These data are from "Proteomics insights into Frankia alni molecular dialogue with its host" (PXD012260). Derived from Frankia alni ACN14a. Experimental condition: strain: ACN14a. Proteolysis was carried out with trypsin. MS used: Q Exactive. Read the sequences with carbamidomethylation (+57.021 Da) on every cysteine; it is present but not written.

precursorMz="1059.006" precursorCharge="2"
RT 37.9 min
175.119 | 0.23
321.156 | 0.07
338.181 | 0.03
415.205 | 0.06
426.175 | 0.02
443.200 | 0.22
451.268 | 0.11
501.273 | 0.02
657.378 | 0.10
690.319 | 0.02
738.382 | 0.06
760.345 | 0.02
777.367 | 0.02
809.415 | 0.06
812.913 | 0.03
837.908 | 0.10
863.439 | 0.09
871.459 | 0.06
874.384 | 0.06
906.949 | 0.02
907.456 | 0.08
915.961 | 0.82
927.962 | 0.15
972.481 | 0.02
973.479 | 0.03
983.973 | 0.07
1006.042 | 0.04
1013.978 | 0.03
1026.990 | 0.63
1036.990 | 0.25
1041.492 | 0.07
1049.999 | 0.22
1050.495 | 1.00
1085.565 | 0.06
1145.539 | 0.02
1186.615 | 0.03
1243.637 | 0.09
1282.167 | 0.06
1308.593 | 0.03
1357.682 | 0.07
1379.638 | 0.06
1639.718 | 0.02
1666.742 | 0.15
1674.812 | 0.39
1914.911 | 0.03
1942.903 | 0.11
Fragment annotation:
y1 +R 175.119
y2 +Y 338.181
y3 +I 451.268
y6 +GTE 738.382
y7 +A 809.415
y8 +Y 972.481
y9 +L 1085.565
y10 +T 1186.615
y11 +G 1243.637
y12 +N 1357.682
y15 +PGY 1674.812
y15++ 837.908
y16++ +R 915.961
y17++ +D 973.479
b4 443.200
b7 +PGY 760.345
b8 +N 874.384
b11 +GTL 1145.539
b12 +Y 1308.593
b13 +A 1379.638
b13++ 690.319
b16 +GTE 1666.742
b18 +IY 1942.903
y2-NH3 321.156
y16-H2O++ 906.949
y16-NH3++ 907.456
b4-NH3 426.175
a4 415.205
a18 1914.911
precursor-H2O++ 1049.999
precursor-NH3++ 1050.495
Sequence: NGDRPGYNGTLYAGTEIYR (very strong, 99%)
Elemental formula: C92H137N27O31 | Source protein: Leu/Ile/Val/Thr-binding protein putative signal peptide (FRAAL1482, Q0RQN5) | Protein's organism: Frankia alni | Measured neutral mass: 2115.997 Da